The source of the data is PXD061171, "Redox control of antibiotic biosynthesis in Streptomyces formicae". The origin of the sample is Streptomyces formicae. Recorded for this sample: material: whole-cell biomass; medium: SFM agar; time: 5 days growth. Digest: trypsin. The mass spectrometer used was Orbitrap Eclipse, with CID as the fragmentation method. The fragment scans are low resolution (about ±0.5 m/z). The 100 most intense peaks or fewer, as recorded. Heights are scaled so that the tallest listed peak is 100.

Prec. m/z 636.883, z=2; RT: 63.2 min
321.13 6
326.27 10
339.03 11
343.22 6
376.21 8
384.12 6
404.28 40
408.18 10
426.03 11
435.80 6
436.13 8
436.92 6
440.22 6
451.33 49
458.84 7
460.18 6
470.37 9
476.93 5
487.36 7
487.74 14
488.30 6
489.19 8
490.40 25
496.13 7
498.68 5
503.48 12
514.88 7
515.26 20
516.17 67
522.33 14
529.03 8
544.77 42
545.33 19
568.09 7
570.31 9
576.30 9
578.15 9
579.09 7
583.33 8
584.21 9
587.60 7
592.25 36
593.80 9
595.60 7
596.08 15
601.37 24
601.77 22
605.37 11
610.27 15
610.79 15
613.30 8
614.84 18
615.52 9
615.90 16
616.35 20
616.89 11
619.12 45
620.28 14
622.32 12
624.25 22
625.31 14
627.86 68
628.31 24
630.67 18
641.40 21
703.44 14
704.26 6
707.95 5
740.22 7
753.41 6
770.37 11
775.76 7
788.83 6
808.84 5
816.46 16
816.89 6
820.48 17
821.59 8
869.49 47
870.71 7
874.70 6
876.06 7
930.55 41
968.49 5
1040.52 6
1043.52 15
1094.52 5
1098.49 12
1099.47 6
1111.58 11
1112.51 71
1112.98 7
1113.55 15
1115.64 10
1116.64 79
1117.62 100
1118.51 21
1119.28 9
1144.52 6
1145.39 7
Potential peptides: {"(tmtpro)-VVEALNPAR": "99%"}
Formula: C50[13C]7H98N14[15N]2O16 | Bond coverage: 7 of 8 | From protein: Siderophore biosynthesis non-ribosomal peptide synthetase modules, Bacillibactin synthetase component F (KY5_0487c, A0A291Q1Y7) | Neutral mass: 1271.751 Da | Residues the ladder does not order: P7-A8
Annotation: {"326.27": "y3-NH3", "343.22": "y3", "376.21": "a1", "404.28": "b1", "440.22": "y4-NH3", "503.48": "b2", "570.31": "y5", "627.86": "parent-H2O²⁺", "641.40": "y6", "703.44": "b4", "704.26": "b4 13C", "753.41": "y7-NH3", "770.37": "y7", "816.46": "b5", "869.49": "y8", "930.55": "b6", "1098.49": "b8", "1099.47": "b8 13C"}